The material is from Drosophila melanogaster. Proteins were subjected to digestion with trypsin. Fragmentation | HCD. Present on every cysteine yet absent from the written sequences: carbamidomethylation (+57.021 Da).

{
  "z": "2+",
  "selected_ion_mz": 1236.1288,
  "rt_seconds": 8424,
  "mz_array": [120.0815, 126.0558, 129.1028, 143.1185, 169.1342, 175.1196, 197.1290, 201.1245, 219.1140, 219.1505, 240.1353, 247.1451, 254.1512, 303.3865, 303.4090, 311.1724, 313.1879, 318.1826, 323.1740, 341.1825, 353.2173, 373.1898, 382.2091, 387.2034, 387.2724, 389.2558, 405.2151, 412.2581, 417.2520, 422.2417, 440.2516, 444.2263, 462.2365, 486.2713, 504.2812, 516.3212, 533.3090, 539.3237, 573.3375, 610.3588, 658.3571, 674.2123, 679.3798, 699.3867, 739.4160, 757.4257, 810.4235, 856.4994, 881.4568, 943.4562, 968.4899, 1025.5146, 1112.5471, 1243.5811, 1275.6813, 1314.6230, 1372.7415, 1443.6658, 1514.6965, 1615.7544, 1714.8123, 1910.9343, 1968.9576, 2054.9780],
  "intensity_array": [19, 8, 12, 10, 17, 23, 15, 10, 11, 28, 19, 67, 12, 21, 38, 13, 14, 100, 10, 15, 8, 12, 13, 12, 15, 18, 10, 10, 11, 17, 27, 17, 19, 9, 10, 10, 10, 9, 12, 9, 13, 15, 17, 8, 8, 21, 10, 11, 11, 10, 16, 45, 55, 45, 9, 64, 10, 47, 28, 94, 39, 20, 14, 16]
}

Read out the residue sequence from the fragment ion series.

With a charge of 2+, the precursor at m/z 1236.1288 amounts to 2470.243 Da as a neutral molecule.

The y-ion series, read from the C-terminus, with a start of 19.018 (water plus a proton):
y1 175.1196: +156.1018 = R
y3 387.2724: +212.1528 = a gap consistent with L/I + V
y4 516.3212: +129.0488 = E
y5 679.3798: +163.0586 = Y
y6 810.4235: +131.0437 = M
y7 881.4568: +71.0333 = A
y8 968.4899: +87.0331 = S
y9 1025.5146: +57.0247 = G
y10 1112.5471: +87.0325 = S
y11 1243.5811: +131.0340 = M
y12 1314.6230: +71.0419 = A
y13 1443.6658: +129.0428 = E
y14 1514.6965: +71.0307 = A
y15 1615.7544: +101.0579 = T
y16 1714.8123: +99.0579 = V
y18 1910.9343: +196.1220 = a gap consistent with P + V
y20 2054.9780: +144.0437 = a gap consistent with G + S
Subtracting the last y ion from MH+: 416.27 = residues not identified by this step

b series, N-terminal end first, starting from the mass of a proton (1.007):
b2 247.1451: +246.1378 = a gap consistent with F + V
b3 318.1826: +71.0375 = A
b4 417.2520: +99.0694 = V
b5 504.2812: +87.0292 = S
b7 658.3571: +154.0759 = a gap consistent with G + P
b8 757.4257: +99.0686 = V
b9 856.4994: +99.0737 = V

From b 504.2812, y 1910.9343 and the neutral mass: 57.04 = G
From b 658.3571, y 1910.9343 and the neutral mass: 97.03 = P

What the steps support is [gap 246.1378]AVSGPVVTAEAMSGSAMYE[gap 212.1528]R; they leave the rest open.

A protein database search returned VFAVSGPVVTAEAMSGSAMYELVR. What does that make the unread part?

- VF: calculated 246.137, observed 246.1378
- LV: calculated 212.152, observed 212.1528
Whole peptide: calculated 2470.224 Da, measured 2470.243.

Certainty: 0.99
Annotated peaks: {"y1+ +R": 175.1196, "y3+ +LV": 387.2724, "y4+ +E": 516.3212, "y5+ +Y": 679.3798, "y6+ +M": 810.4235, "y7+ +A": 881.4568, "y8+ +S": 968.4899, "y9+ +G": 1025.5146, "y10+ +S": 1112.5471, "y11+ +M": 1243.5811, "y12+ +A": 1314.6230, "y13+ +E": 1443.6658, "y14+ +A": 1514.6965, "y15+ +T": 1615.7544, "y16+ +V": 1714.8123, "y18+ +PV": 1910.9343, "y20+ +SG": 2054.9780, "b2+ +VF": 247.1451, "b3+ +A": 318.1826, "b4+ +V": 417.2520, "b5+ +S": 504.2812, "b7+ +GP": 658.3571, "b8+ +V": 757.4257, "b9+ +V": 856.4994, "b5-H2O+": 486.2713, "b8-H2O+": 739.4160, "a2+": 219.1505, "a4+": 389.2558, "internal PV-CO": 169.1342, "internal PV": 197.1290, "internal VT": 201.1245, "internal FA": 219.1140, "internal GPV": 254.1512, "internal VSGP": 341.1825, "internal GPVV": 353.2173, "internal FAVS": 405.2151, "imm. F": 120.0815}